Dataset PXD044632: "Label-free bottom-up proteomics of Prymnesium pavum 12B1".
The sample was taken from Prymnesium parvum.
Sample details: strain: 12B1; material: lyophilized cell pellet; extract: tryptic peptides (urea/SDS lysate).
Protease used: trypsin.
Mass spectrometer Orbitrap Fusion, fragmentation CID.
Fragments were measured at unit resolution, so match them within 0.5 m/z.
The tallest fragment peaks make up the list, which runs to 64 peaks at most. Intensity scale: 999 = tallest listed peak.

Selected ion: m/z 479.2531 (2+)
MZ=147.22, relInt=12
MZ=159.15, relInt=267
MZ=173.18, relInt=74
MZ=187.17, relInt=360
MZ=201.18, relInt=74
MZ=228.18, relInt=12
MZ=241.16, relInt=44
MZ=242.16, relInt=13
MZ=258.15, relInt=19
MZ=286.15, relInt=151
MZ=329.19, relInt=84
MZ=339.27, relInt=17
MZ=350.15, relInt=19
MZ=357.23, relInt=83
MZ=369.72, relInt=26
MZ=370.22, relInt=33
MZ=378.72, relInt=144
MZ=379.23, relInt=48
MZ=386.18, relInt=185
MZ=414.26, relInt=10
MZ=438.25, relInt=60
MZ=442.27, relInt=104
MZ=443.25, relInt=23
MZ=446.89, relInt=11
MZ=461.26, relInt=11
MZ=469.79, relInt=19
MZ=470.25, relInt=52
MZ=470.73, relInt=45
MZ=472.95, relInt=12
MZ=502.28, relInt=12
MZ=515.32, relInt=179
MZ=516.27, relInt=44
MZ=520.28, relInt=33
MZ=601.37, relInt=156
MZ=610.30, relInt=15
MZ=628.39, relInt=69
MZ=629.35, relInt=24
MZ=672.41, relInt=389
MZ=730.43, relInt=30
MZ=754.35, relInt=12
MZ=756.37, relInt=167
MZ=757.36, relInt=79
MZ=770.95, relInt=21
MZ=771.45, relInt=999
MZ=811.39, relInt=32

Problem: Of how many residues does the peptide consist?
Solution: A total of 8 residues.

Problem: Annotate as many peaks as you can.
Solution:
- a2, 159.15
- b2, 187.17
- b3, 286.15
- a4, 329.19
- b4-H2O, 339.27
- b4, 357.23
- y6++, 386.18
- y3, 438.25
- parent-H2O++, 470.25
- b5-H2O, 502.28
- b5, 520.28
- y4, 601.37
- y5, 672.41
- y6, 771.45
- b7, 811.39

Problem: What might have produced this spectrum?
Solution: SVVAYYQK, very strong, 99%

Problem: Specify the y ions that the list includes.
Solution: y3, y4, y5 and y6.

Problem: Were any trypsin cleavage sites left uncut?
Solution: Missed cleavages: none.